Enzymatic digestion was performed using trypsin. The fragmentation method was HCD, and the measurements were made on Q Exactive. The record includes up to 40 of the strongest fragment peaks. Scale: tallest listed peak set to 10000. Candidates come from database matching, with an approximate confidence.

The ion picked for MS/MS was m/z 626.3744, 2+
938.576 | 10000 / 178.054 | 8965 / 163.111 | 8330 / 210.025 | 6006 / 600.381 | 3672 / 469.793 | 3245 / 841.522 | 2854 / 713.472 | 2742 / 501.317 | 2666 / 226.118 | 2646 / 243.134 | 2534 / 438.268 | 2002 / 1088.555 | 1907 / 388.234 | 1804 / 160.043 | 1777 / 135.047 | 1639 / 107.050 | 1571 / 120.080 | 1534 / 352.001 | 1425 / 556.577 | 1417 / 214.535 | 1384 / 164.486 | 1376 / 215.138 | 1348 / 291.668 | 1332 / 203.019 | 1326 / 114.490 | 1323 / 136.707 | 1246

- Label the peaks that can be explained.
  y4	388.234
y5 +L	501.317
y6 +V	600.381
y7 +L	713.472
y9 +GA	841.522
y10 +P	938.576
y10++	469.793
b2 +EL	243.134
a2	215.138
int(APG)	226.118
int(PGALV)	438.268

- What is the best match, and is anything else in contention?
  1. ELAPGALVLGVGR, 99%

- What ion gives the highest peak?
  That peak, m/z 938.576, is y10: the last 10 residues (PGALVLGVGR), charge 1+.